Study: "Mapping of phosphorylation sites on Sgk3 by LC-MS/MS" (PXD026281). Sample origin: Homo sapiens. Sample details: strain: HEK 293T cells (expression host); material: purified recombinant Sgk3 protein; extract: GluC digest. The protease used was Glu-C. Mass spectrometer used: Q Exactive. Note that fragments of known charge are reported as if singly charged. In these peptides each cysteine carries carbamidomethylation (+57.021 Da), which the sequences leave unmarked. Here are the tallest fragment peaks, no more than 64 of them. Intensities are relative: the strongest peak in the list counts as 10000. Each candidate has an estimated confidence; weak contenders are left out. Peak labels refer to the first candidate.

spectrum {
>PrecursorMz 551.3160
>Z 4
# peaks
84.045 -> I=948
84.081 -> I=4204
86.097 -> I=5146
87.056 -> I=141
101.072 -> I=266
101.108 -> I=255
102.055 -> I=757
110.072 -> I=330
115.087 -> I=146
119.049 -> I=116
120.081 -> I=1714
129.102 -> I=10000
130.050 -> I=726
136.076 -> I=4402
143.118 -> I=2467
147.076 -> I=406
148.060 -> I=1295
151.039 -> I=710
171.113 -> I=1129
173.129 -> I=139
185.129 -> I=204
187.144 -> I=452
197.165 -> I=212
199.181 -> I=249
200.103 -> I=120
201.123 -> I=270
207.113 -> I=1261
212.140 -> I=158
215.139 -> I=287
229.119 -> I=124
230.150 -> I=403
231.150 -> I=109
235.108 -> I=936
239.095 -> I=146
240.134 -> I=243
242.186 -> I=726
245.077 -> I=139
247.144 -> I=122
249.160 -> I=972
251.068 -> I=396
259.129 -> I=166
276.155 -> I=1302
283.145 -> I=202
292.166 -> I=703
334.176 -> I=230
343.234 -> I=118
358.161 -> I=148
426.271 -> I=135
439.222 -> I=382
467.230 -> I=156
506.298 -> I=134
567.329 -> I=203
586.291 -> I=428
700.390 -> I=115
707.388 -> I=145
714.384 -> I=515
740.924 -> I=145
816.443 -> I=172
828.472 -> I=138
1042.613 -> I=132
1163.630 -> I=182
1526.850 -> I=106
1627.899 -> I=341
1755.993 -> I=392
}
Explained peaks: 148.06 [y1], 276.16 [y2], 439.22 [y3], 586.29 [y4], 714.38 [y5], 707.39 [y11^2], 1526.85 [y12], 1627.90 [y13], 1755.99 [y14], 171.11 [b2], 334.18 [b3], 130.05 [y1-H2O], 259.13 [y2-NH3], 143.12 [a2], 187.14 [internal-TL-CO], 201.12 [internal-DI-CO], 207.11 [internal-AY-CO], 212.14 [internal-KT-H2O], 215.14 [internal-TL], 229.12 [internal-DI], 230.15 [internal-KT], 235.11 [internal-AY], 242.19 [internal-LK], 245.08 [internal-ED], 292.17 [internal-YK], 343.23 [internal-LKT], 358.16 [internal-EDI], 506.30 [internal-YLKT], 567.33 [internal-KFYK], 84.05 [immonium E-H2O], 84.08 [immonium K-NH3], 86.10 [immonium L/I], 101.11 [immonium K], 102.06 [immonium E], 120.08 [immonium F], 136.08 [immonium Y]
Suggested sequence: VAYLKTLTKEDIIKFYKE (prob. 99%)
Modifications: none
Elemental formula: C105H168N22O29
Theoretical neutral mass: 2201.2348 Da
Precursor error: +0.1 ppm
Taxon: Homo sapiens
Order not shown by the fragments: V1-A2, T8-I13